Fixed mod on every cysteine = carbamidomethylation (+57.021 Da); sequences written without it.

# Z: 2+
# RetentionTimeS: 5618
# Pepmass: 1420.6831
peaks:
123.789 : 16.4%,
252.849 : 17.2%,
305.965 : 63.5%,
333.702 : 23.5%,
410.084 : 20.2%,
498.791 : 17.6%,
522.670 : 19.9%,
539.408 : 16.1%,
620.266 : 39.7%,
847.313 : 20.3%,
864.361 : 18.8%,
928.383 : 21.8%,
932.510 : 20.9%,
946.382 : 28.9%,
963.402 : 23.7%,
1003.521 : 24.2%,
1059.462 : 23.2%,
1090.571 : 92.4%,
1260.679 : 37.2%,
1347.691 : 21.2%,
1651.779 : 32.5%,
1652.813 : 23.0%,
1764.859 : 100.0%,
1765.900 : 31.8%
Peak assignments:
y(8)	932.510
y(9) +A	1003.521
y(10) +S	1090.571
y(12) +GI	1260.679
y(13) +S	1347.691
y(16) +SCG	1651.779
y(17) +L	1764.859
b(5)	620.266
b(8) +DEV	963.402
b(7)-NH3	847.313
b(8)-NH3	946.382
b(9)-NH3	1059.462
Peptide: DLNNYDEVILSCGSGISACVNSLALR (fairly high, 90%)
Modifications: only the fixed ones
Monoisotopic mass: 2839.3480 Da
Precursor error: +1.3 ppm
Bond coverage: 9 of 25
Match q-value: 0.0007
From protein: 3-mercaptopyruvate sulfurtransferase (sseA, Q18C56)
Position in protein: 229-254
Taxon: Clostridioides difficile

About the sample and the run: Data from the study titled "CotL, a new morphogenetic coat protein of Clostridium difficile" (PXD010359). The sample originates from Clostridioides difficile 630. Recorded for this sample: strain: 630; material: spores; extract: total spore proteins, urea 8 M. Digestion protease: trypsin. Fragment spectra were generated by HCD and measured on Q Exactive HF.